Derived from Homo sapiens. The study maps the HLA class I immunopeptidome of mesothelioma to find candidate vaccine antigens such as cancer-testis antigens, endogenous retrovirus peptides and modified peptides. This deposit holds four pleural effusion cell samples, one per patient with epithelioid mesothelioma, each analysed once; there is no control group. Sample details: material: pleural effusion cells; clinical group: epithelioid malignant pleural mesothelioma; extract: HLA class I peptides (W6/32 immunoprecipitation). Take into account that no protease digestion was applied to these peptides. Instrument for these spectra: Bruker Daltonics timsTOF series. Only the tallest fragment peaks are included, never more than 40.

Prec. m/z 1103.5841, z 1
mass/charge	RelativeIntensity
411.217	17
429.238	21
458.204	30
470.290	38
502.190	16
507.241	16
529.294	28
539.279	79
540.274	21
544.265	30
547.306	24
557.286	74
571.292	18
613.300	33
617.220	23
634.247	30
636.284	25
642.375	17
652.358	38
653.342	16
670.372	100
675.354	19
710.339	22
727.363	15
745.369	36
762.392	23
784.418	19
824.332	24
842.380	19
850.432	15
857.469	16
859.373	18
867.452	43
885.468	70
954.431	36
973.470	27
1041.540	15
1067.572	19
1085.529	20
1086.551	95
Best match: EVISQINTSL
Reliability: 99%
Next best: none close
Mods: none
Theoretical neutral mass: 1102.5870 Da
Precursor mass error: -9.2 ppm
Bond coverage: 6 of 9
Protein: Ribonuclease SLFN12 (SLFN12, Q8IYM2)
Measured neutral mass: 1102.577 Da
Fragment ions: y5 = 547.306, y6 = 675.354, y7 = 762.392, b4 = 429.238, b5 = 557.286, b6 = 670.372, b7 = 784.418, b8 = 885.468, y5-H2O = 529.294, y7-NH3 = 745.369, y8-H2O = 857.469, b5-H2O = 539.279, b5-NH3 = 540.274, b6-H2O = 652.358, b6-NH3 = 653.342, b8-H2O = 867.452, a6 = 642.375, prec-NH3 = 1086.551